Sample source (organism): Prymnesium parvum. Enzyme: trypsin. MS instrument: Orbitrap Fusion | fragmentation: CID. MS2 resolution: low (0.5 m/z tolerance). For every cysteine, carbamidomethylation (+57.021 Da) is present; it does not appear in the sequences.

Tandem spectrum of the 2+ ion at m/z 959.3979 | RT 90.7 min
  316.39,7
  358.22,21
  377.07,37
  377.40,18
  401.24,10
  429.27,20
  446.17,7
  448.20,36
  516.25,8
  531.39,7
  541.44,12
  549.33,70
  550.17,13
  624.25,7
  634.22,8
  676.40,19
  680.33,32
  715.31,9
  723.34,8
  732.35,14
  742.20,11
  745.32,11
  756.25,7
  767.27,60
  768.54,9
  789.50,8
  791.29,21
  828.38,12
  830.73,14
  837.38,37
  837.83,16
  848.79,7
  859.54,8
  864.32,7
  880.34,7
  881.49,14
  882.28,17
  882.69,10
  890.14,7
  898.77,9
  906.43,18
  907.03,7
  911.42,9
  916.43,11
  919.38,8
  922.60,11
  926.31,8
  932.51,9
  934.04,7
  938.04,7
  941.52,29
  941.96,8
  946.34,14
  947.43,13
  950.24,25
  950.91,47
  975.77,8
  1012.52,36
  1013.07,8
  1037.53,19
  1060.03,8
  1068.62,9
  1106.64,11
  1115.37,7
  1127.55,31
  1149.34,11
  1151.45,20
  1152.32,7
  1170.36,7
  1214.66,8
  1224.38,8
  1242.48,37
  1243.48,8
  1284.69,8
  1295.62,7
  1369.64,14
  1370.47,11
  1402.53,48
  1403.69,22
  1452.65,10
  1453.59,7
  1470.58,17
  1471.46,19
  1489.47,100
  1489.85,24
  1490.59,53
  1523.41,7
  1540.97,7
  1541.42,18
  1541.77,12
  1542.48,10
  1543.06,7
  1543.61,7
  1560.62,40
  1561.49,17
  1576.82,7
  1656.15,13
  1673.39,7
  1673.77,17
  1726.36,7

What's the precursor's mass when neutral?
1916.781 Da, found by subtracting 1.00728 from the m/z and multiplying the difference by 2.

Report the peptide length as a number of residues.
The peptide is 17 residues long.

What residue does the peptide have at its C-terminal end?
That is arginine (R).

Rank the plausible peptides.
- MLLASCDDMNSMTAMAR (0.99)

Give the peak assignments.
1489.47 (y13) | 549.33 (y5) | 767.27 (y7) | 1402.53 (y12) | 1560.62 (y14) | 837.38 (y15 2+) | 1242.48 (y11) | 377.07 (y3) | 448.20 (y4) | 1012.52 (y9) | 680.33 (y6) | 1127.55 (y10) | 950.24 (precursor-H2O 2+) | 1403.69 (y12 iso1) | 358.22 (b3) | 791.29 (b7) | 1151.45 (b10) | 429.27 (b4) | 1037.53 (b9) | 1471.46 (y13-H2O) | 676.40 (b6) | 906.43 (b8) | 1470.58 (b13) | 1673.77 (y15) | 1561.49 (y14 iso1) | 881.49 (y8) | 1369.64 (b12) | 550.17 (y5 iso1) | 1541.77 (b14) | 745.32 (y13 2+) | 1370.47 (b12 iso1) | 401.24 (a4) | 1452.65 (b13-H2O) | 1243.48 (y11 iso1) | 516.25 (b5) | 1152.32 (b10 iso1) | 864.32 (y8-NH3) | 531.39 (y5-H2O)

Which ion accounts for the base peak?
The ion at m/z 1489.47 is y13, corresponding to the last 13 residues (SCDDMNSMTAMAR), charge 1+.